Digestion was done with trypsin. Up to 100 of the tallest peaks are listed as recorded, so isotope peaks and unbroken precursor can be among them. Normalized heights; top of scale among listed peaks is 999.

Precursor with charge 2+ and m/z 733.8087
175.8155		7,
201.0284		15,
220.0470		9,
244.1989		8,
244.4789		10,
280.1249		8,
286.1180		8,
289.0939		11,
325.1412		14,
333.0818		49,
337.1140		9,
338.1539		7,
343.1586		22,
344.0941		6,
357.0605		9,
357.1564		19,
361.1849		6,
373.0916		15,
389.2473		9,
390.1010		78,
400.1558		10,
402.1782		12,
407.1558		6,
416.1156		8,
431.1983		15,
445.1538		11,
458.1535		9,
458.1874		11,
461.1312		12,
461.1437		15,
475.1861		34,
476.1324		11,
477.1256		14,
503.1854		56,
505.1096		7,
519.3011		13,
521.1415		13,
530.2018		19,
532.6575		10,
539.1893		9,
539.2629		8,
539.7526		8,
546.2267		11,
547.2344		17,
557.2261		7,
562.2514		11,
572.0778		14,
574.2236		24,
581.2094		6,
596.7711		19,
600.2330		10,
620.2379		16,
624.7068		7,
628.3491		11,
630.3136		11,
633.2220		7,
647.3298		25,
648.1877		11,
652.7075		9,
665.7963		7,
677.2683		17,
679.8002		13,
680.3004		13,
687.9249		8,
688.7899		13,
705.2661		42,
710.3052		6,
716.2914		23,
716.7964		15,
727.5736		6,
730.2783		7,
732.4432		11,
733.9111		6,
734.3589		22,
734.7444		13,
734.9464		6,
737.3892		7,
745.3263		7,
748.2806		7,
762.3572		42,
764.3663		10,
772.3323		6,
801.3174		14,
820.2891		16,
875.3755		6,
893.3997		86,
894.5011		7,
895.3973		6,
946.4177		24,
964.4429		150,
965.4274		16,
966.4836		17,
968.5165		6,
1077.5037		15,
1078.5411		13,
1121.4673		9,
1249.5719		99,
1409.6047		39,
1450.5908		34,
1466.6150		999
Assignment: GC(cam)GDIAMDEENKK
Confidence: 0.99
PTMs: carbamidomethylation on C2 | Chemical formula: C57H95N17O24S2 | Calculated mass: 1465.6177 Da | Precursor error: -10.1 ppm | Intensity explained: 68% | Cleavages seen: 9 of 12 | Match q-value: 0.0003
Peaks accounted for: y(3) at 389.25, y(5) at 647.33, y(6) at 762.36, y(7) at 893.40, y(8) at 964.44, y(9) at 1077.50, y(9) 2+ at 539.26, y(10) 2+ at 596.77, y(11) at 1249.57, y(12) at 1409.60, b(4) at 390.10, b(5) at 503.19, b(6) at 574.22, b(7) at 705.27, b(8) at 820.29, y(5)-NH3 at 630.31, y(6)-NH3 at 745.33, y(7)-H2O at 875.38, y(8)-H2O at 946.42, a(6) at 546.23, a(7) at 677.27, prec at 1466.62, internal-C(cam)GD at 333.08